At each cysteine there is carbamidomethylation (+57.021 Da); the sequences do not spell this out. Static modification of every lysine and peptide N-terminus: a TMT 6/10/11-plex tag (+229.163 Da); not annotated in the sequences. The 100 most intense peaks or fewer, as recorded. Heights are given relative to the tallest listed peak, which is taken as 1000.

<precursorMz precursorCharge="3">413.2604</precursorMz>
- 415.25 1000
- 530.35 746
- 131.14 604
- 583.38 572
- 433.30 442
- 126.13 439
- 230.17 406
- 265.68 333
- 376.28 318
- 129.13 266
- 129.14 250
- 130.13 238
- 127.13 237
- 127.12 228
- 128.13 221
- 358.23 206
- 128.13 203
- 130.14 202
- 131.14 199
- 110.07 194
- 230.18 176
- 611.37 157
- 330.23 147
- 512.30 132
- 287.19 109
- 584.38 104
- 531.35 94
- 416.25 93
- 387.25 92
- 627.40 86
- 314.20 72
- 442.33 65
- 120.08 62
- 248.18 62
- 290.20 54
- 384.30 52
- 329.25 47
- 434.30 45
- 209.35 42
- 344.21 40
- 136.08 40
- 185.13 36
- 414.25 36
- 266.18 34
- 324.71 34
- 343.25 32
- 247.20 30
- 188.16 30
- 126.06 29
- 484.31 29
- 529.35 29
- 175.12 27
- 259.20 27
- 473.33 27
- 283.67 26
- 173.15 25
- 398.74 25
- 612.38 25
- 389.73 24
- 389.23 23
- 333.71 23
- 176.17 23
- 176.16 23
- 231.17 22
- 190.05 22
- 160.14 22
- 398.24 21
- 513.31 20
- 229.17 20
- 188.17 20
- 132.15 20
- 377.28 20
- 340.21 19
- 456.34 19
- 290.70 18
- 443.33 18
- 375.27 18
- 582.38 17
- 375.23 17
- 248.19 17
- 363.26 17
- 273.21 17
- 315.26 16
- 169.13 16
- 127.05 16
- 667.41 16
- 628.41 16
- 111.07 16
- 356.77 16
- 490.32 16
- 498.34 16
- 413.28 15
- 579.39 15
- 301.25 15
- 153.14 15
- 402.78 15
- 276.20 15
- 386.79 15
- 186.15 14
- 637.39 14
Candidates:
  GAGPVPPGK - almost certain
Elemental formula: C51[13C]8H98N12[15N]2O14 | Calculated monoisotopic mass: 1236.7596 Da | Precursor mass error: -0.2 ppm | Intensity explained: 82% | Cleavages seen: 8 of 8 | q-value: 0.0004 | Source protein: Treacle protein (TCOF1, Q13428) | Organism: Homo sapiens | Measured neutral mass: 1236.759 Da | Order not fixed by the main ion series: none
Explained peaks: 376.28 y1, 433.30 y2, 530.35 y3, 265.68 y3++, 627.40 y4, 314.20 y4++, 287.19 b1, 358.23 b2, 415.25 b3, 512.30 b4, 611.37 b5, 259.20 a1, 330.23 a2, 387.25 a3, 484.31 a4, 583.38 a5, 230.17 intact tag, 126.13 reporter, 127.12 reporter, 127.13 reporter, 128.13 reporter, 128.13 reporter, 129.13 reporter, 129.14 reporter, 130.13 reporter, 130.14 reporter, 131.14 reporter, 131.14 reporter, 132.15 reporter iso1, 231.17 intact tag iso1, 266.18 y3++ iso1, 377.28 y1 iso1, 416.25 b3 iso1, 434.30 y2 iso1, 513.31 b4 iso1, 531.35 y3 iso1, 584.38 a5 iso1, 612.38 b5 iso1, 628.41 y4 iso1

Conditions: The sample originates from Homo sapiens. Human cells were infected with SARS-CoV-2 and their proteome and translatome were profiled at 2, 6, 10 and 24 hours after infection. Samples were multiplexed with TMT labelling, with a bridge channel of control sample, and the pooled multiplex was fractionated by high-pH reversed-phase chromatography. Recorded for this sample: run type: fraction series; material: cells; fraction: 5. Proteolysis: trypsin. Precursors were fragmented using HCD; instrument: Q Exactive HF.